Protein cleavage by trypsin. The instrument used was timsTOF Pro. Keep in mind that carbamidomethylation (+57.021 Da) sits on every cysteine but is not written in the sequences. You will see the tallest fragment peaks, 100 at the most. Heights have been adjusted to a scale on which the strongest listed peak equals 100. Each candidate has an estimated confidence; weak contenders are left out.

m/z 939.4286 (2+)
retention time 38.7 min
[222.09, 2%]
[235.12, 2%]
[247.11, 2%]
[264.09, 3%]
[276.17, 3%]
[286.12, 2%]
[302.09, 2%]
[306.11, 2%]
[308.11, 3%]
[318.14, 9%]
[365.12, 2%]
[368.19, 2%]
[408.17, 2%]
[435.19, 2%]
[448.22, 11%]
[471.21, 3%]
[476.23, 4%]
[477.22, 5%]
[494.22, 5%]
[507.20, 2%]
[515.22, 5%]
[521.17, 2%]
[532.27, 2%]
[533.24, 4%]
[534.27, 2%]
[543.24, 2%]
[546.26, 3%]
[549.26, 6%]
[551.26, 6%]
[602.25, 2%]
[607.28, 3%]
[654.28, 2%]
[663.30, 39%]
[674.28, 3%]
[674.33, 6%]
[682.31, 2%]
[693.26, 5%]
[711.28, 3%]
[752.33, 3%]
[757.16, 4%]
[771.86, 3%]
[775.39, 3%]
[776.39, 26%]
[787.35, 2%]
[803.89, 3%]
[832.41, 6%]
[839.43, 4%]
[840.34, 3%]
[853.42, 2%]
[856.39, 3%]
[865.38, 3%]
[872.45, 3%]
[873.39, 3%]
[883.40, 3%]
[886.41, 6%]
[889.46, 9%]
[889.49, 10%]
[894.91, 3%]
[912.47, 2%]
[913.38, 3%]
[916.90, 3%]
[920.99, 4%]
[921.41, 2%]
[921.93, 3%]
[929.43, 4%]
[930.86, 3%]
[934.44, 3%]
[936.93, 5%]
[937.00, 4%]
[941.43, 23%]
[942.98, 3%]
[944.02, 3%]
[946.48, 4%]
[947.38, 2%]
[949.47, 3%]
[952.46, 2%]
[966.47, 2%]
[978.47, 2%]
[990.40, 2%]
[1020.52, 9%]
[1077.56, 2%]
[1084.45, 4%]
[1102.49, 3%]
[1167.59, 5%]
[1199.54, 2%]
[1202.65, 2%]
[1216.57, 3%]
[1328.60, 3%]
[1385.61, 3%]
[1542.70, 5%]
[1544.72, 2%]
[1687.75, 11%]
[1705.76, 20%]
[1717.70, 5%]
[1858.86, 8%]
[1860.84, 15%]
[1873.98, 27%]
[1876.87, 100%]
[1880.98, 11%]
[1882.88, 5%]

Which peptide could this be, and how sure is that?
1) ATYGTGCFMLINTGTDR, probability 0.99

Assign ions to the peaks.
448.22,y4
549.26,y5
663.30,y6
776.39,y7
889.46,y8
1020.52,y9
1167.59,y10
1542.70,y14
771.86,y14(2+)
1705.76,y15
494.22,b5
551.26,b6
711.28,b7
1102.49,b10
872.45,y8-NH3
1687.75,y15-H2O
894.91,y16-H2O(2+)
318.14,b3-H2O
533.24,b6-H2O
693.26,b7-H2O
840.34,b8-H2O
1084.45,b10-H2O

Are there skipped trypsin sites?
No.

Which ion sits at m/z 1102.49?
The peak at m/z 1102.49 is b10: the first 10 residues (ATYGTGCFML), charge 1+.

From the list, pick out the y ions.
y4, y5, y6, y7, y8, y9, y10, y14 and y15.